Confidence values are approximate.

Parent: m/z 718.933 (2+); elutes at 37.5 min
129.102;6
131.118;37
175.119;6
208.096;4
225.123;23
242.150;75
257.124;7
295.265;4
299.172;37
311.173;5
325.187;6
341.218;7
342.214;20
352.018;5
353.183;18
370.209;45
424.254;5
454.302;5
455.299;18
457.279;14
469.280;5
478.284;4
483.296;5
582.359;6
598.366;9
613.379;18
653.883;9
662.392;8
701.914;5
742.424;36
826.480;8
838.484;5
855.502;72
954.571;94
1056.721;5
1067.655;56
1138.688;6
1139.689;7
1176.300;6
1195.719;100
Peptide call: LQGAIVIERPNVK
How sure: 99%
Molecular formula: C64H113N19O18
Calculated mass: 1435.8511 Da
Species: Homo sapiens
Observed mass: 1435.851 Da
Fragment annotation: [(1195.719, "y(11)"), (954.571, "y(8)"), (242.150, "b(2)"), (855.502, "y(7)"), (1067.655, "y(9)"), (370.209, "b(4)"), (299.172, "b(3)"), (742.424, "y(6)"), (225.123, "b(2)-NH3"), (342.214, "y(3)-H2O"), (455.299, "a(5)"), (353.183, "b(4)-NH3"), (613.379, "y(5)"), (457.279, "y(4)"), (598.366, "y(11)++"), (653.883, "y(12)-NH3++"), (662.392, "y(12)++"), (1139.689, "y(10) 13C"), (341.218, "int(GAIV)"), (257.124, "int(QGA)"), (129.102, "y(1)-H2O"), (1138.688, "y(10)"), (582.359, "b(6)"), (311.173, "int(PNV)"), (838.484, "y(7)-NH3"), (483.296, "b(5)"), (469.280, "y(8)-NH3++")]

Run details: Taxonomy: Homo sapiens. Fragmentation | HCD.